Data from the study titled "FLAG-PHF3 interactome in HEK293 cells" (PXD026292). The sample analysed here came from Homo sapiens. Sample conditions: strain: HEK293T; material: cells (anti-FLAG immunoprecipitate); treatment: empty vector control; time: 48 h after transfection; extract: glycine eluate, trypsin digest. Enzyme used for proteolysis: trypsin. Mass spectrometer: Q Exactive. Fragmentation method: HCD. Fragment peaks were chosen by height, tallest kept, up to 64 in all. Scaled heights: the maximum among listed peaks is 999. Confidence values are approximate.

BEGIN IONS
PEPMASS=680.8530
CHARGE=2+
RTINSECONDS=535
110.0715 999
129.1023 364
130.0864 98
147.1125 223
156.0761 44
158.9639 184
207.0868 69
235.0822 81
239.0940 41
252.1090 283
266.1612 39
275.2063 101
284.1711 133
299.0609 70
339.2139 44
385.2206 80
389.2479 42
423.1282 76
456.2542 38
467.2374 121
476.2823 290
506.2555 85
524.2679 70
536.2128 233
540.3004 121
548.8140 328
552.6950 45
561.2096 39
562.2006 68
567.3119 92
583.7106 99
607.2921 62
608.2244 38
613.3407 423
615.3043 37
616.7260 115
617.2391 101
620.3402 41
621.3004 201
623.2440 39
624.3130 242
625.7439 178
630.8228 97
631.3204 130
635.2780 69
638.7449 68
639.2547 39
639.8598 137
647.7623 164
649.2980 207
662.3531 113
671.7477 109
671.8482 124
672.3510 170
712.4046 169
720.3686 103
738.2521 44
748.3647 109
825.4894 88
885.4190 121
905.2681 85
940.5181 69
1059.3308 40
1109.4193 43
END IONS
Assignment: LC(triox)RDLVHSNKK
Certainty: very likely, 90%
Other candidates: nothing close
Mods: trioxidation on C2; Backbone bonds with an ion: 10 of 10; Organism: Homo sapiens; Measured neutral mass: 1359.691 Da
Interpreted peaks: y1 at 147.1125, y2 at 275.2063, y3 at 389.2479, y4 at 476.2823, y5 at 613.3407, y6 at 712.4046, y7 at 825.4894, y8 at 940.5181, y9^2 at 548.8140, y10^2 at 624.3130, b4 at 536.2128, b5 at 649.2980, b6 at 748.3647, b7 at 885.4190, y1-H2O at 129.1023, y1-NH3 at 130.0864, y9-NH3^2 at 540.3004, y10-H2O^2 at 615.3043, a5 at 621.3004, a6 at 720.3686, parent-H2O^2 at 671.8482, internal RDL at 385.2206, internal C(triox)RD at 423.1282, internal HSNK at 467.2374, Imm-H at 110.0715, parent-H2O^2 iso1 at 672.3510